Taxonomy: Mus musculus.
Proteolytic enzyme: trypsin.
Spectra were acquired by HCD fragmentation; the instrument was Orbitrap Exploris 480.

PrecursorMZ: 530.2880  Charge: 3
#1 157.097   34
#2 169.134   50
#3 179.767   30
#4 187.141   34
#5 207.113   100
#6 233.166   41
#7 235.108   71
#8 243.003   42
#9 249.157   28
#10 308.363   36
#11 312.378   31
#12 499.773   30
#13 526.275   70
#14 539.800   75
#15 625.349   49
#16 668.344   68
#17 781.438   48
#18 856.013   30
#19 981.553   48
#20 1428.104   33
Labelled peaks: 668.34 = y5, 781.44 = y6 +L, 981.55 = y8 +SL, 539.80 = y9^2 +P, 235.11 = b2 +SF, 207.11 = a2
Match: SFIYPSLLQVHER, 0.90
Chemical formula: C74H113N19O20
Monoisotopic mass: 1587.8409 Da
Precursor error: +0.8 ppm
Backbone bonds with an ion: 5 of 12
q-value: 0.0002
Protein match: Zinc finger protein 869 (Zfp869, Q9DC47)
Protein positions: 384-396
Stretches of unproven order: S1-F2, I3-Y4, S6-L7, Q9-R13